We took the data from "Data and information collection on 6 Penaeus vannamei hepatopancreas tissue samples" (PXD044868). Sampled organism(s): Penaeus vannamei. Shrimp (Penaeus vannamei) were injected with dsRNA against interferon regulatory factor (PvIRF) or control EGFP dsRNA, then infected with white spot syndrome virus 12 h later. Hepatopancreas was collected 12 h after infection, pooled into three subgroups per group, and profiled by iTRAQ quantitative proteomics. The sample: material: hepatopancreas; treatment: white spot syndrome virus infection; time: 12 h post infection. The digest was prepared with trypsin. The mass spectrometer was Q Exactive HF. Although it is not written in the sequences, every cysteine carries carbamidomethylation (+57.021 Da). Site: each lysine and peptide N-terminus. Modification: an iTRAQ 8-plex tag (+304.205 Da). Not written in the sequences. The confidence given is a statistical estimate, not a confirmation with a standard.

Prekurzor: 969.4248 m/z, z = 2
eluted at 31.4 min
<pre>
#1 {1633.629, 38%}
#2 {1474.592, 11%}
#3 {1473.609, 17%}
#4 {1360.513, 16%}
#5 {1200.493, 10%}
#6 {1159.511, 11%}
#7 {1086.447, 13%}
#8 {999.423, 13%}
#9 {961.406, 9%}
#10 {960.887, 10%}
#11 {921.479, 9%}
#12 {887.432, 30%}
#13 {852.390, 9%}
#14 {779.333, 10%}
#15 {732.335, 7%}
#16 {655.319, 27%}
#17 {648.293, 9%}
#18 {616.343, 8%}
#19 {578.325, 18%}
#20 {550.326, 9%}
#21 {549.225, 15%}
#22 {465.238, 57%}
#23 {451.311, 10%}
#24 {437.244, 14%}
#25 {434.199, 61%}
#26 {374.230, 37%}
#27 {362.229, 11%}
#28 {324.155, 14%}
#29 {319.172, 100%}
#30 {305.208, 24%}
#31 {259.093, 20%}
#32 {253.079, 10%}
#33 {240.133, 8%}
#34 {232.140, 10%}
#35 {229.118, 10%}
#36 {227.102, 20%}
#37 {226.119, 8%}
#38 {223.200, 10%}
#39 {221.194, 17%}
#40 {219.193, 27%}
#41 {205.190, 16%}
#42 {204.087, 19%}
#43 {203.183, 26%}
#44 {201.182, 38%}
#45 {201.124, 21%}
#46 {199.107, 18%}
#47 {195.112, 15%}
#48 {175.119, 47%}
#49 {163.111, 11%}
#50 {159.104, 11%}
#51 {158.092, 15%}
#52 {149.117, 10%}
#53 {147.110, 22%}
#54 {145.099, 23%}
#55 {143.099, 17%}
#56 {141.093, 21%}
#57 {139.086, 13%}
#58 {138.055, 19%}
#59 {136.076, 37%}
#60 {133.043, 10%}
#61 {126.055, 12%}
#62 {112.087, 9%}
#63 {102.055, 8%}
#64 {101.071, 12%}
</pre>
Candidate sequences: {"CICNSGYMVDDSGR": "99%"}
Error: -1.7 ppm; Intensity explained: 42%; Bonds covered: 12 of 13; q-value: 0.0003; From protein: Putative fibrillin-2-like (C7M84_002386, A0A3R7PW33); Taxon: Penaeus vannamei; Measured neutral mass: 1936.835 Da; Stretches of unproven order: G6-Y7
Matched peaks: [(112.087, "imm R-NH3"), (133.043, "imm C(cam)"), (136.076, "imm Y"), (158.092, "y_1-NH3"), (175.119, "y_1"), (232.140, "y_2"), (319.172, "y_3"), (434.199, "y_4"), (437.244, "a_1"), (465.238, "b_1"), (549.225, "y_5"), (550.326, "a_2"), (578.325, "b_2"), (648.293, "y_6"), (779.333, "y_7"), (852.390, "b_4"), (999.423, "y_9"), (1086.447, "y_10"), (1159.511, "b_7"), (1200.493, "y_11"), (1360.513, "y_12"), (1473.609, "y_13")]